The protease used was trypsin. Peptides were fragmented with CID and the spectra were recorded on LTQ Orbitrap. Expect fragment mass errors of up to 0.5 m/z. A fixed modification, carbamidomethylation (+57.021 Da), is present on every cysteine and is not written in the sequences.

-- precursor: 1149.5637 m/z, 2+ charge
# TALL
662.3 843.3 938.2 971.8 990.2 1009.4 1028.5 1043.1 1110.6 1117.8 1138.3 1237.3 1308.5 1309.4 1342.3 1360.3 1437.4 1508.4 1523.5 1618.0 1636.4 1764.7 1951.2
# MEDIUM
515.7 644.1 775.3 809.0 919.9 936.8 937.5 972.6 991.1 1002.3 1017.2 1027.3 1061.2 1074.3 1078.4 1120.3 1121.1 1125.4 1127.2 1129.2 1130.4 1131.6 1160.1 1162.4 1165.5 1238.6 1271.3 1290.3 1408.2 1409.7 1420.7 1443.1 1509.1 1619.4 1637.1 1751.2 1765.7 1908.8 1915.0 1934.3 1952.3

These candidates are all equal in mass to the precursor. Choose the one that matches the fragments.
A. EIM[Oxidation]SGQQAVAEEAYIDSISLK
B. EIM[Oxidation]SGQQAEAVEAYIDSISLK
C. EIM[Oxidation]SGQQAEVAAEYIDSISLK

Answer: B
Count of matched b and y ions: 16 for A, 20 for B and 17 for C.

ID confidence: 99%
Annotated peaks:
m/z 1138.3: y10
m/z 1636.4: y15 or b15
m/z 1308.5: y12
m/z 1523.5: b14
m/z 1437.4: y13
m/z 938.2: y8
m/z 1508.4: y14
m/z 662.3: y6
m/z 990.2: b9
m/z 1009.4: y9
m/z 1237.3: y11
m/z 1360.3: b13
m/z 1764.7: y16
m/z 1342.3: b13-H2O
m/z 1309.4: y12 iso1
m/z 1043.1: b10-H2O
m/z 843.3: b8-H2O
m/z 1028.5: y19²⁺
m/z 1120.3: y10-H2O
m/z 775.3: y7
m/z 1160.1: b11
m/z 1271.3: b12-H2O
m/z 1765.7: y16 iso1
m/z 1908.8: y18
m/z 1061.2: b10
m/z 644.1: b6-H2O or y6-H2O
m/z 991.1: b9 iso1
m/z 1619.4: b15-NH3 or y15-NH3